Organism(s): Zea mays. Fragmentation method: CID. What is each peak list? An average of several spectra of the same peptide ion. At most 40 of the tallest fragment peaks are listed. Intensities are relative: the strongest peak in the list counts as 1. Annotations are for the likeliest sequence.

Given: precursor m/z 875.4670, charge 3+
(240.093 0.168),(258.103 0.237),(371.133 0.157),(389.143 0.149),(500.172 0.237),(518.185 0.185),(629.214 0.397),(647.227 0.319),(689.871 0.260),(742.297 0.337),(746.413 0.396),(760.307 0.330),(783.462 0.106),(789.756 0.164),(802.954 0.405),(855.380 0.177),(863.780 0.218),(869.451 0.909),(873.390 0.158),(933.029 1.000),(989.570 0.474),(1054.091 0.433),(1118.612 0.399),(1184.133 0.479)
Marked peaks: 933.029 y16^2+; 869.451 parent-H2O^3+; 1184.133 y20^2+; 989.570 y17^2+; 1054.091 y18^2+; 802.954 y14^2+; 1118.612 y19^2+; 629.214 b5-H2O; 746.413 y13^2+; 742.297 b6-H2O; 760.307 b6; 647.227 b5; 689.871 y12^2+; 500.172 b4-H2O; 258.103 b2; 518.185 b4; 855.380 b7-H2O; 240.093 b2-H2O; 789.756 y20^3+; 873.390 b7; 371.133 b3-H2O; 389.143 b3; 783.462 y7
Peptide matches:
- EQMEEILFLINTSHRPVALQQK [90%]
Formula: C116H190N32O35S
Matched intensity: 97%
Bond coverage: 10 of 21
Order not shown by the fragments: E1-Q2, N11-R15, P16-K22